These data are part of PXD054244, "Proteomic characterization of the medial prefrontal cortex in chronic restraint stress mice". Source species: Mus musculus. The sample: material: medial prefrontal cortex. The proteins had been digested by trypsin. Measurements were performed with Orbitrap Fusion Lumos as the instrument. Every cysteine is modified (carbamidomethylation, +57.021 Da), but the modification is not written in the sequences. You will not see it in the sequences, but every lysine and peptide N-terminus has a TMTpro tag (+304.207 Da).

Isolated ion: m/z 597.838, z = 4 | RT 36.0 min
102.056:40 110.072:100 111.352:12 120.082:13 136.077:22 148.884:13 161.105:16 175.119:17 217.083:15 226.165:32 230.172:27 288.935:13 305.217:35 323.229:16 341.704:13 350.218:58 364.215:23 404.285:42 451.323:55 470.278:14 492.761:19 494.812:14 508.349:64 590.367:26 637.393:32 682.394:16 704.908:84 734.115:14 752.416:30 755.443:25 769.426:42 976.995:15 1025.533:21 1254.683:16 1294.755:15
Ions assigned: 102.06 imm E | 110.07 imm H | 217.08 internal-TD | 226.17 y1(2+) | 305.22 intact tag | 350.22 internal-HLV | 364.22 b3(2+) | 404.29 b1 | 451.32 y1 | 470.28 b9(3+) | 508.35 y2 | 590.37 b2 | 637.39 y3 | 704.91 b9(2+) | 752.42 y4 | 769.43 b10(2+)
Rank 1: VWHLVRPTDEVDEGK
Confidence: very high, 99%
Molecular formula: C95[13C]14H172N24[15N]4O31
Calculated monoisotopic mass: 2387.3094 Da
Intensity explained: 69%
Cleavages seen: 9 of 14
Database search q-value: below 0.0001
Observed mass: 2387.323 Da